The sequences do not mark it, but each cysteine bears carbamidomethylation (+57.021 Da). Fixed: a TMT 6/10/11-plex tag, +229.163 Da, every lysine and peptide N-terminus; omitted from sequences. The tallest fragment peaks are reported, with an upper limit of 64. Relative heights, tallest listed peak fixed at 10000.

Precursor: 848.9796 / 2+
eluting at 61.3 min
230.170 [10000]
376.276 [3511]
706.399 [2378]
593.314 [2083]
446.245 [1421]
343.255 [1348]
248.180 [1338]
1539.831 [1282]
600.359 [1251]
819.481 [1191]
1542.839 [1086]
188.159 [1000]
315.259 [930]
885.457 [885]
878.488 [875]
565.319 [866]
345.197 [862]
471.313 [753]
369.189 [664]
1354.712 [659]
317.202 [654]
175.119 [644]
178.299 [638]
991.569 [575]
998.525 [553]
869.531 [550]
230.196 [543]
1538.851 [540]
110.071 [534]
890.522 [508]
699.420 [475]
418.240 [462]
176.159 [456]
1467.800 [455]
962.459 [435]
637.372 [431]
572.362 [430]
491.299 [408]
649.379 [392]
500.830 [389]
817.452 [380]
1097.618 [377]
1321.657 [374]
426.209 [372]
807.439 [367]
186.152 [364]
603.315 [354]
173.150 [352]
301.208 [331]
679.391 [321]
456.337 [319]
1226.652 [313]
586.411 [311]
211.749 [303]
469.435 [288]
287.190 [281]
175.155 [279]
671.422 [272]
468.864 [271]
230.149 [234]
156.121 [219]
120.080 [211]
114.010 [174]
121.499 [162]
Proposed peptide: LQEVLGVQTGGPGGR
Probability: 0.99
Not ruled out: none close
Mass error: -1.4 ppm | Bonds covered: 7 of 14
Explained peaks: [(175.119, "y1"), (230.170, "whole tag"), (315.259, "a1"), (343.255, "b1"), (369.189, "y4-NH3"), (426.209, "y5-NH3"), (471.313, "b2"), (572.362, "a3"), (600.359, "b3"), (699.420, "b4"), (869.531, "b6"), (885.457, "y10"), (1097.618, "y12"), (1226.652, "y13"), (1354.712, "y14")]

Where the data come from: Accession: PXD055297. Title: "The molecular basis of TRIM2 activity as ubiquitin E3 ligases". The study covers Homo sapiens and Mus musculus. Conditions of this sample: method: TMT isobaric labelling, high pH reversed-phase fractionation, nanoLC-MS/MS DDA; fraction: fraction 3. Digestion: trypsin. Peptides were fragmented with HCD.